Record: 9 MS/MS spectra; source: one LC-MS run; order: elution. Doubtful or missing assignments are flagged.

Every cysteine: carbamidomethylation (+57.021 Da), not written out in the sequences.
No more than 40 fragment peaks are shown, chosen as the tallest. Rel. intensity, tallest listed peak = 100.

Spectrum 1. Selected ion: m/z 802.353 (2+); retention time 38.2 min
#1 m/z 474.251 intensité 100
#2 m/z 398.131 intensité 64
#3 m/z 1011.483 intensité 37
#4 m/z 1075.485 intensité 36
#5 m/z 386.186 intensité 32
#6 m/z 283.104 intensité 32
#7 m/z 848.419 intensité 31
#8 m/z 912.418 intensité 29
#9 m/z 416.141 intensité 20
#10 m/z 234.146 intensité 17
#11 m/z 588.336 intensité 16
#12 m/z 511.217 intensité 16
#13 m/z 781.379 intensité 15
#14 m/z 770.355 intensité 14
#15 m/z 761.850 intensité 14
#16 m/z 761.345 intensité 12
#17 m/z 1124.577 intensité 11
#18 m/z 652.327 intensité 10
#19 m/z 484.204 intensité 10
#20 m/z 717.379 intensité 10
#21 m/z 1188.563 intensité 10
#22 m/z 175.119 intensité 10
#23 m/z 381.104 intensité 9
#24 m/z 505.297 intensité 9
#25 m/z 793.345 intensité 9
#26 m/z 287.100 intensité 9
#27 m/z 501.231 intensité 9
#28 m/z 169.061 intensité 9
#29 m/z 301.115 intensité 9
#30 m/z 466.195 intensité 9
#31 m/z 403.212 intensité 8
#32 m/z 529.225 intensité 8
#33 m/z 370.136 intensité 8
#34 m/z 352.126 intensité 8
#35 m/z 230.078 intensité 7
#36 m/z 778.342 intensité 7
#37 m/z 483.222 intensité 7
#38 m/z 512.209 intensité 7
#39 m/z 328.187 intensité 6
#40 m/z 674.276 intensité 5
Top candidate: EGNDLYMEM(ox)KE(me)SK (confidence 65%); EGNDLYMEM(ox)K(me)ESK (confidence 25%)
Localization is not certain.
Peak identities for the leading candidate: {"b(2)-H2O+": 169.061, "internal ND": 230.078, "y(2)+": 234.146, "b(3)-H2O+": 283.104, "internal GND": 287.100, "b(3)+": 301.115, "b(4)-H2O+": 398.131, "b(4)+": 416.141, "a(5)+": 501.231, "y(4)+": 505.297, "b(5)-H2O+": 511.217, "b(5)+": 529.225, "y(5)-CH4SO+": 588.336, "y(5)+": 652.327, "b(6)-H2O+": 674.276, "y(6)-CH4SO+": 717.379, "precursor-CH4SO++": 770.355, "y(6)+": 781.379, "precursor-H2O++": 793.345, "y(7)-CH4SO+": 848.419, "y(7)+": 912.418, "y(8)-CH4SO+": 1011.483, "y(8)+": 1075.485, "y(9)+": 1188.563}

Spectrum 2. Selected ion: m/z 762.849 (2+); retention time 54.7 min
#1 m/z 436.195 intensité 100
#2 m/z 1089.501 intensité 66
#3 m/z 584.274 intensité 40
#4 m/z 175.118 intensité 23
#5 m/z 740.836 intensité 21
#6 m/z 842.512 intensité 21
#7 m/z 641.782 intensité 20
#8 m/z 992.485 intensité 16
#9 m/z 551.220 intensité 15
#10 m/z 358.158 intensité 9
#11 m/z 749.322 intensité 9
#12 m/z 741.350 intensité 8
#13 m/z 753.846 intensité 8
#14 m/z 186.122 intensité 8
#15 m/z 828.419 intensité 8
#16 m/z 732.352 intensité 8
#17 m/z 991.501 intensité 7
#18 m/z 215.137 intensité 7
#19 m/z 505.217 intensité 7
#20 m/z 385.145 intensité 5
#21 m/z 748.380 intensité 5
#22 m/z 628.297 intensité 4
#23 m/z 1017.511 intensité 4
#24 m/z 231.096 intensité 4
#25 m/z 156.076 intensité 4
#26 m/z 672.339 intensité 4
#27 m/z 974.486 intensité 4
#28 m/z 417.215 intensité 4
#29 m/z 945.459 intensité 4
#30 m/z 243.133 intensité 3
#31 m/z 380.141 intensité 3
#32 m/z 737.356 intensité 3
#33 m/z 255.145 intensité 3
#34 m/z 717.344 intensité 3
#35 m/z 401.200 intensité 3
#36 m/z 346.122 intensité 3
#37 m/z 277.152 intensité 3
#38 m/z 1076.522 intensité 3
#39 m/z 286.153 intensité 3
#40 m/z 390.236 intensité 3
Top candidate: IEDVTPVPTDCTR and a sodium ion in place of a proton (+21.982 Da), position not fixed by the fragments (confidence 85%)
Peak identities: {"y(1)+": 175.118, "a(2)+": 215.137, "b(2)+": 243.133, "b(3)+": 380.141, "y(3)+": 436.195, "y(4)+": 551.220, "y(11)++": 641.782, "y(6)+": 749.322, "precursor-H2O++": 753.846, "b(10)+": 1089.501}

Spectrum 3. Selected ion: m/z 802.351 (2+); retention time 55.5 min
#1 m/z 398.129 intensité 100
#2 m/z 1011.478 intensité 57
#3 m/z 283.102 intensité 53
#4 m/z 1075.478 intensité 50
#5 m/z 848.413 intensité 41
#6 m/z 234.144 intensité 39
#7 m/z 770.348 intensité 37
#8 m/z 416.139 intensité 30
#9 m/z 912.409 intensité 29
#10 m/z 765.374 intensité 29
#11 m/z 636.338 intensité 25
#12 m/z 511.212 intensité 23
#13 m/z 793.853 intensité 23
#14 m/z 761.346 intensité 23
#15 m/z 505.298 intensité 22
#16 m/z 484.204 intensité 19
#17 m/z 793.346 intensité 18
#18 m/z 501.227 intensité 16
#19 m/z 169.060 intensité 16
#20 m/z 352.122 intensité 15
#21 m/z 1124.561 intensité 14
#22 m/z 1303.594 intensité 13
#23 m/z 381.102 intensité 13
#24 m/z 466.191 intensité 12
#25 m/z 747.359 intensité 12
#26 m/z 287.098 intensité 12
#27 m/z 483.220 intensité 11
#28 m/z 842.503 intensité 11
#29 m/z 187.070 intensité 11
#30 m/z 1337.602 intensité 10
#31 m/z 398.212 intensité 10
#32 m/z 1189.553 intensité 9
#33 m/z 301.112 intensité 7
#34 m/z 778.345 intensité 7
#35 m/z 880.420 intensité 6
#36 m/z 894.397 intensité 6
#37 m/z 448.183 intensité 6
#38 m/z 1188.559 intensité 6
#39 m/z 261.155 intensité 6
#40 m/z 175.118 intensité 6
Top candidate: EGNDLYM(ox)EMKE(me)SK (confidence 65%); EGNDLYM(ox)EMK(me)ESK (confidence 25%)
Localization is not certain.
Peak identities for the leading candidate: {"b(2)-H2O+": 169.060, "b(2)+": 187.070, "y(2)+": 234.144, "b(3)-H2O+": 283.102, "internal GND": 287.098, "b(3)+": 301.112, "b(4)-H2O+": 398.129, "b(4)+": 416.139, "y(4)+": 505.298, "b(5)-H2O+": 511.212, "y(5)+": 636.338, "y(6)-H2O+": 747.359, "y(6)+": 765.374, "precursor-CH4SO++": 770.348, "precursor-H2O++": 793.346, "precursor-H2O++ 13C": 793.853, "y(7)-CH4SO+": 848.413, "y(7)-H2O+": 894.397, "y(7)+": 912.409, "y(8)-CH4SO+": 1011.478, "y(8)+": 1075.478, "y(9)-CH4SO+": 1124.561, "y(9)+": 1188.559, "y(10)+": 1303.594}

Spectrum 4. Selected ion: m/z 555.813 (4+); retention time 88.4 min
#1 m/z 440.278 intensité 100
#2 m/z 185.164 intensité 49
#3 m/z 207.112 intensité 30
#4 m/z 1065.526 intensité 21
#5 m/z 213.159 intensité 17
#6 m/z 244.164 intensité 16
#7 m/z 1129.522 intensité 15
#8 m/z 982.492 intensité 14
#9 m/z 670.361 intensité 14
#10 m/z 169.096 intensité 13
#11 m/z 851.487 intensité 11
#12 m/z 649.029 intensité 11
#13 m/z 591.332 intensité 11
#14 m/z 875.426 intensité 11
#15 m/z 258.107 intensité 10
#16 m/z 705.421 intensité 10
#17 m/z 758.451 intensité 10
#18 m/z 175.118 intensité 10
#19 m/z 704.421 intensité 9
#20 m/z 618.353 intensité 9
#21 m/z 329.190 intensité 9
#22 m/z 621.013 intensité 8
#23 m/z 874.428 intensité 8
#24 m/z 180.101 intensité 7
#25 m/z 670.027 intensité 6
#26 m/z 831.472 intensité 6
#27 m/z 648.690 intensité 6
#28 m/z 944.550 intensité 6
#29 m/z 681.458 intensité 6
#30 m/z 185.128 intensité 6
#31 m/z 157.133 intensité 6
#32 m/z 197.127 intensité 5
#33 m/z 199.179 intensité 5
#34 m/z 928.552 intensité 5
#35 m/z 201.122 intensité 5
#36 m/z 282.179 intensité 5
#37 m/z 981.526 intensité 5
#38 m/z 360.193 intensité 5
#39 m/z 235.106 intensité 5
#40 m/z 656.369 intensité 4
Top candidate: unidentified

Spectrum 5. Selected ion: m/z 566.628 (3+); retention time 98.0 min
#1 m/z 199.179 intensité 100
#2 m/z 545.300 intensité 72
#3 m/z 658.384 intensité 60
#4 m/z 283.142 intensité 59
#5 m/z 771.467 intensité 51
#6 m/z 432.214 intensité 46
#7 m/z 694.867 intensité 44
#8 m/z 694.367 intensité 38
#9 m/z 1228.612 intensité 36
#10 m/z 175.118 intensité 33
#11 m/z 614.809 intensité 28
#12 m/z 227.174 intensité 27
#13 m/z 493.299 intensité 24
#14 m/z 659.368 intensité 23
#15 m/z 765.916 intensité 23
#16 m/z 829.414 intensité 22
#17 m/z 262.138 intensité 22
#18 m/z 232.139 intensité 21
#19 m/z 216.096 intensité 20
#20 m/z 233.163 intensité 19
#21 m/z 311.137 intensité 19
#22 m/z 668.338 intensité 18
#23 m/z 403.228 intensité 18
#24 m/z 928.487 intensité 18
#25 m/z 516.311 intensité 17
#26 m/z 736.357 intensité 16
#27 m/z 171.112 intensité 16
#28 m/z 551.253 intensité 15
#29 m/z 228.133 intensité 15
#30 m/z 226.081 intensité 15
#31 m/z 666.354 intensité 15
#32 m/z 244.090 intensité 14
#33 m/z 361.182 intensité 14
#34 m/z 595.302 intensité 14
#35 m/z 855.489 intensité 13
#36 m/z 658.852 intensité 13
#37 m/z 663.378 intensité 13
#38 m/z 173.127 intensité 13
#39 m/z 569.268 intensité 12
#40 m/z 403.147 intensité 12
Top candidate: unidentified

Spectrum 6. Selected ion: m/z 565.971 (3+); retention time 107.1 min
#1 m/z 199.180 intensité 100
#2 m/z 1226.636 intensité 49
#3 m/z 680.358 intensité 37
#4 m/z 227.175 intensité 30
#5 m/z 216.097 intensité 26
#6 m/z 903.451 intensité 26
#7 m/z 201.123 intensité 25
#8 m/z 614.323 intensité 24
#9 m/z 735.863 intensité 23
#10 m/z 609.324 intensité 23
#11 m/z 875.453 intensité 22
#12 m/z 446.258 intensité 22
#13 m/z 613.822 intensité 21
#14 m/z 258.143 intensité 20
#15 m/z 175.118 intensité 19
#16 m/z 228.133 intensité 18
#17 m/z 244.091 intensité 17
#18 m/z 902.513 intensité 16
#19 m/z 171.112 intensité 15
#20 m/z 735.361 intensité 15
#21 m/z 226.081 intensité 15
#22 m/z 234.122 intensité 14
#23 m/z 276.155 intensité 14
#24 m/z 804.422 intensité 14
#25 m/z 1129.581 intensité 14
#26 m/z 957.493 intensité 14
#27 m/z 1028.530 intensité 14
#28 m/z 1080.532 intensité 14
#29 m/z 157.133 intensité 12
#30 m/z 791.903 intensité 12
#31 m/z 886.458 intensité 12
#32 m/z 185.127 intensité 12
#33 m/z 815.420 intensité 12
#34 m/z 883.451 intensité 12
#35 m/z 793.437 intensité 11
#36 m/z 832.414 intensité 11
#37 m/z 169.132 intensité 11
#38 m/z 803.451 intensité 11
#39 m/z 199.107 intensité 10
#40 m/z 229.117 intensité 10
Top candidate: no confident match

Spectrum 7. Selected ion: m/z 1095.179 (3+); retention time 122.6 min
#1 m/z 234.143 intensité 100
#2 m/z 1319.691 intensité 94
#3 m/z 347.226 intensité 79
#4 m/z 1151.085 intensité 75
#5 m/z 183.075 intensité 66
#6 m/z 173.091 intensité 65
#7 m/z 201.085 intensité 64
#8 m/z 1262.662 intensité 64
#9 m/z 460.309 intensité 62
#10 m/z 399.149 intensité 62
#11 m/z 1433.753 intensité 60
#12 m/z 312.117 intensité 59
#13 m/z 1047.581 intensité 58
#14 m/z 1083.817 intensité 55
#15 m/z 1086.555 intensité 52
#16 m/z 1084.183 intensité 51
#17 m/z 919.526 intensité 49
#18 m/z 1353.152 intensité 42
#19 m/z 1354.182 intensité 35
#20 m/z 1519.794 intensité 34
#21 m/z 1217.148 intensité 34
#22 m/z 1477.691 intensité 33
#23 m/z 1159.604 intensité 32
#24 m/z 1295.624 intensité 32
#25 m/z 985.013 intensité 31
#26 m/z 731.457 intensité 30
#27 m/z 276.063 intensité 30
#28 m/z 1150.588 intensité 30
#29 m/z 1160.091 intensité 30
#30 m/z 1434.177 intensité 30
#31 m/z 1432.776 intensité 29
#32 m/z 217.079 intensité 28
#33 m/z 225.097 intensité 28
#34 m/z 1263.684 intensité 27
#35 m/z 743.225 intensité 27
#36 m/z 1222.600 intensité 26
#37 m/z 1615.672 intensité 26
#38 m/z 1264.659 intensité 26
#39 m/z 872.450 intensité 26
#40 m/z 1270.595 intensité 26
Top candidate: EAESCDCLQGFQISHSLGGGTGAGMGTLLISK via the M+2 peak (confidence 85%)
Peak identities: {"a(2)+": 173.091, "b(2)-H2O+": 183.075, "b(2)+": 201.085, "internal ES": 217.079, "internal SH": 225.097, "y(2)+": 234.143, "internal CD": 276.063, "b(3)-H2O+": 312.117, "y(3)+": 347.226, "b(4)-H2O+": 399.149, "y(4)+": 460.309, "y(7)+": 731.457, "y(19)++": 872.450, "y(9)+": 919.526, "y(11)+": 1047.581, "y(23)-NH3++": 1086.555, "y(24)-NH3++": 1150.588, "y(24)-NH3++ 13C": 1151.085, "y(14)+": 1262.662, "y(15)+": 1319.691, "y(27)++": 1353.152, "y(16)+": 1432.776, "y(17)+": 1519.794}

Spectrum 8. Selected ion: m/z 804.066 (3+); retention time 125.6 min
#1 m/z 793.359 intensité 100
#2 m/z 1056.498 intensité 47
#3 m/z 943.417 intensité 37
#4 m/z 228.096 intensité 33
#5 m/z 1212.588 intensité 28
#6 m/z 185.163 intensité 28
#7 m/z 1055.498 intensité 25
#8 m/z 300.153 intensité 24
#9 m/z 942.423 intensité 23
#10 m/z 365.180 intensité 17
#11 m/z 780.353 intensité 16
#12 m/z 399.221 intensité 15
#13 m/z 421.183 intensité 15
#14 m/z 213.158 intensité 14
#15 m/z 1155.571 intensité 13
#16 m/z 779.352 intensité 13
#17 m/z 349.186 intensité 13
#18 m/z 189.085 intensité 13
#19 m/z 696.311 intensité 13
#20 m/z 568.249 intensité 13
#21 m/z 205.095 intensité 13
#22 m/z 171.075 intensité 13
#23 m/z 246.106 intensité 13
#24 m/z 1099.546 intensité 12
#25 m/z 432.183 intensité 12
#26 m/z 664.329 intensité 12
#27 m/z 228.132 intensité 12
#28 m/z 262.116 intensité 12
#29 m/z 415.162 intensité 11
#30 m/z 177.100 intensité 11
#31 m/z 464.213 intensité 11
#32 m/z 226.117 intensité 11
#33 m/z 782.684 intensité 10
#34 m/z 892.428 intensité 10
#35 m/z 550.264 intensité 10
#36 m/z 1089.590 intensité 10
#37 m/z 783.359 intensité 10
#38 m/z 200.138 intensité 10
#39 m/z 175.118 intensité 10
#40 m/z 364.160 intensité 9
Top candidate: VLDALFPSVQGGTCAVPGAFGCGK via the M+2 peak (confidence 90%)
Peak identities: {"a(2)+": 185.163, "b(2)+": 213.158, "internal PGA": 226.117, "internal LDA": 300.153, "y(3)+": 364.160, "b(4)+": 399.221, "y(4)+": 421.183, "y(5)+": 568.249, "y(7)+": 696.311, "y(16)++": 783.359, "y(8)+": 793.359, "y(9)+": 892.428}

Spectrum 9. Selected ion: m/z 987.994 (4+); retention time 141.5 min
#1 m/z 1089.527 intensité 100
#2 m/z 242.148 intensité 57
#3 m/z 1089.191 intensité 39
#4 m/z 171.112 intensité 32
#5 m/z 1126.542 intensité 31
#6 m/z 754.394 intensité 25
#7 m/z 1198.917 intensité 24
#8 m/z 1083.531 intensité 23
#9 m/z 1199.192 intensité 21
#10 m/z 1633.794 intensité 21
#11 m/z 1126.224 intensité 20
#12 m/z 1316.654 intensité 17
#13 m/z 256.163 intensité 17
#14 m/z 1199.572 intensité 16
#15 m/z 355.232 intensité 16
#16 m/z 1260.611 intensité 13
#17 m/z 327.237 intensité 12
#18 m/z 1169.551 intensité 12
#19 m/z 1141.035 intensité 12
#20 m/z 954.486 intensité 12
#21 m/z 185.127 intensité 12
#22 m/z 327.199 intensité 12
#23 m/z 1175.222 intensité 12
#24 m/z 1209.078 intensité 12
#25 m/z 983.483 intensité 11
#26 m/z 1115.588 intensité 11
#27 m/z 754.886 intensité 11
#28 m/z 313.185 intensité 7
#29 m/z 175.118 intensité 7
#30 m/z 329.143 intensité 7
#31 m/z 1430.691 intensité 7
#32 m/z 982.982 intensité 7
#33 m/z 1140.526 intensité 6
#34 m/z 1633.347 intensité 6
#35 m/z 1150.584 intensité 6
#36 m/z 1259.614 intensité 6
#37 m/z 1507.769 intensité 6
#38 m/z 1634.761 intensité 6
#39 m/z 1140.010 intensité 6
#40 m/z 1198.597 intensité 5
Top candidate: VASLAELPCTYILTHDSIGVGEDGPTHQPVE(me)TTASLR (confidence 35%)
Peak identities: {"b(2)+": 171.112, "y(1)+": 175.118, "internal IGVG": 327.199, "y(14)++": 754.394, "y(18)++": 954.486, "y(19)++": 982.982, "precursor-H2O++++": 983.483, "y(30)+++": 1089.191, "y(30)+++ 13C": 1089.527, "y(10)+": 1115.588, "y(23)++": 1209.078, "y(24)++": 1259.614, "y(14)+": 1507.769}

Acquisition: The peptides come from proteins digested with trypsin. Instrument used: Q Exactive. Fragmentation used: HCD.